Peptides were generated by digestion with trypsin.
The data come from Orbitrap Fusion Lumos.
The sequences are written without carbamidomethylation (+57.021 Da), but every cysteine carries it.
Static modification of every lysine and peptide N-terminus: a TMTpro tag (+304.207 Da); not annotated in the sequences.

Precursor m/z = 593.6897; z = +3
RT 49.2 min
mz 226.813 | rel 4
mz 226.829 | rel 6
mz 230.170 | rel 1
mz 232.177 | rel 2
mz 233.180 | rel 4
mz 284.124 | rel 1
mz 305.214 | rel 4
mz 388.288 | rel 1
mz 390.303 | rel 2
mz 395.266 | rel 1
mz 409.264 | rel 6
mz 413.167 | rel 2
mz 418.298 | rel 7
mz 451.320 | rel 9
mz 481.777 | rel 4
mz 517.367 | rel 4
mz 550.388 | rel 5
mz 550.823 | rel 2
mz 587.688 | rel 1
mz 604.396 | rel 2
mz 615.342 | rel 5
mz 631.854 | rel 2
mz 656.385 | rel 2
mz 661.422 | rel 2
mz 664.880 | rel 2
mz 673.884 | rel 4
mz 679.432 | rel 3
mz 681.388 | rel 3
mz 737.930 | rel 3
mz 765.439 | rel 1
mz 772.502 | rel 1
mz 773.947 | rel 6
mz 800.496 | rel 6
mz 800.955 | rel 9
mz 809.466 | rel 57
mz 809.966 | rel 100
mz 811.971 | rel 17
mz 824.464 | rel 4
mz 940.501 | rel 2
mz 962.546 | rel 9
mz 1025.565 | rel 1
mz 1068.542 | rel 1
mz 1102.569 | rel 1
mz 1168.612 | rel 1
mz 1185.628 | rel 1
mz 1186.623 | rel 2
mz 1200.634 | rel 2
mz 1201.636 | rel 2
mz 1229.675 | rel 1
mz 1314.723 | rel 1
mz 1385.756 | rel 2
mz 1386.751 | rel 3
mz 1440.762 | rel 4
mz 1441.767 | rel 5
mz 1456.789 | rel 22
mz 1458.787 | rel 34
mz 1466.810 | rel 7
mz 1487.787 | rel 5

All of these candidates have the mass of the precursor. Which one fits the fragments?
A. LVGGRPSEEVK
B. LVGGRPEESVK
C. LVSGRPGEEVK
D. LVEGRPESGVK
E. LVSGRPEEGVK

LVSGRPGEEVK, choice C. Matched b and y ions per candidate: 11 for A, 9 for B, 16 for C, 9 for D and 14 for E.

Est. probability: 0.99
Ions assigned: y1 = 451.320, y2 = 550.388, y3 = 679.432, y6 = 962.546, y6 2+ = 481.777, y9 2+ = 631.854, y10 2+ = 681.388, b1 = 418.298, b2 = 517.367, b3 = 604.396, b4 = 661.422, b5 2+ = 409.264, b8 2+ = 550.823, b9 = 1229.675, b9 2+ = 615.342, b10 2+ = 664.880, b5-NH3 = 800.496, a1 = 390.303, precursor-H2O 3+ = 587.688, cleaved tag = 305.214